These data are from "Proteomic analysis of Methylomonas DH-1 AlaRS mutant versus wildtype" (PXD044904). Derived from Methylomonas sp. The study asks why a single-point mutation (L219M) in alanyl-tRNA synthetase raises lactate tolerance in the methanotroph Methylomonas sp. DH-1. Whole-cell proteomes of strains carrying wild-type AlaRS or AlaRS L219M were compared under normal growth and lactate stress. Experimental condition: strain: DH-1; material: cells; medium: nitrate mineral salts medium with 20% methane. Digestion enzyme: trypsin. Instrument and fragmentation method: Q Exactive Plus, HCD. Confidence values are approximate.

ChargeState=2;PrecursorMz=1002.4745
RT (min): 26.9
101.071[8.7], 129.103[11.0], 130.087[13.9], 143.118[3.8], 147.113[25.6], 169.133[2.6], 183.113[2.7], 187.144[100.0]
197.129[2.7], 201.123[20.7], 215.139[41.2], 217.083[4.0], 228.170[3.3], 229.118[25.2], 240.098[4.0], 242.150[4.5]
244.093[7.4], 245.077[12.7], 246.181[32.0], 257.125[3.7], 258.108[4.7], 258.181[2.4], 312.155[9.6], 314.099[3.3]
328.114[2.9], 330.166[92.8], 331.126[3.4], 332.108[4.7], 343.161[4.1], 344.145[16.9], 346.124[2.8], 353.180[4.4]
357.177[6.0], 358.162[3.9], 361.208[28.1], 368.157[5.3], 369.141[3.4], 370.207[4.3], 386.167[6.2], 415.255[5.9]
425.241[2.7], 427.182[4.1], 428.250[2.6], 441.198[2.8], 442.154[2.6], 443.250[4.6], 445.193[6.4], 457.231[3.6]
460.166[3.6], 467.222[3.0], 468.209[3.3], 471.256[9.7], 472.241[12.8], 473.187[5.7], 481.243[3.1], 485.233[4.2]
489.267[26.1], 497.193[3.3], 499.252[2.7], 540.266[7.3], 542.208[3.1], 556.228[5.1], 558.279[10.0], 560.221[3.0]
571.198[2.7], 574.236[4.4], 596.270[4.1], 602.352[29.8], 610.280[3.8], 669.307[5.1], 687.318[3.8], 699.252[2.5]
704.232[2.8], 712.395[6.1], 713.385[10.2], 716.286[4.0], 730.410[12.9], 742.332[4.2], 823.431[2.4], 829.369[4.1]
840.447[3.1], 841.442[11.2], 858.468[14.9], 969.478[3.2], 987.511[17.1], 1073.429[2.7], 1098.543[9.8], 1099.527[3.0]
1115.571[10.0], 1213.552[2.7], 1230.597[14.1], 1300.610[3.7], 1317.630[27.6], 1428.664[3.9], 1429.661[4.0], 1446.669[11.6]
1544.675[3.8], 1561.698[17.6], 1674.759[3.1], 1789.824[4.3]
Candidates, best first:
1. TLDLDESDQEQQLQDVK, 0.99
Modifications: none
Bond coverage: 15 of 16
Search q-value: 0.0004
Measured neutral mass: 2002.934 Da
Order not fixed by the main ion series: T1-L2
Peaks accounted for: 101.07 imm(Q); 129.10 y_1-H2O; 130.09 y_1-NH3; 147.11 y_1; 187.14 a_2; 197.13 b_2-H2O; 201.12 int LD-CO; 215.14 b_2; 217.08 int ES; 228.17 y_2-H2O; 229.12 int LD; 240.10 int QE-H2O; 242.15 int QL; 244.09 int DQ; 245.08 int DE; 246.18 y_2; 257.13 int QQ; 258.11 int QE; 312.16 b_3-H2O; 314.10 int DES-H2O; 330.17 b_3; 331.13 int SDQ; 332.11 int DES; 343.16 int QDV; 344.15 int DLD; 357.18 int LQD; 358.16 int LDE; 361.21 y_3; 368.16 int QEQ-H2O; 370.21 int QQL; 386.17 int QEQ; 415.26 a_4; 425.24 b_4-H2O; 443.25 b_4; 445.19 int LDES; 457.23 int LDLD; 460.17 int ESDQ; 471.26 y_4-H2O; 472.24 y_4-NH3; 473.19 int DLDE; 485.23 int QLQD; 489.27 y_4; 499.25 int EQQL; 540.27 b_5-H2O; 558.28 b_5; 602.35 y_5; 669.31 b_6-H2O; 687.32 b_6; 712.40 y_6-H2O; 713.39 y_6-NH3; 730.41 y_6; 841.44 y_7-NH3; 858.47 y_7; 987.51 y_8; 1098.54 y_9-NH3; 1115.57 y_9; 1230.60 y_10; 1300.61 y_11-NH3; 1317.63 y_11; 1428.66 y_12-H2O; 1429.66 y_12-H2O iso1; 1446.67 y_12; 1544.68 y_13-NH3; 1561.70 y_13; 1789.82 y_15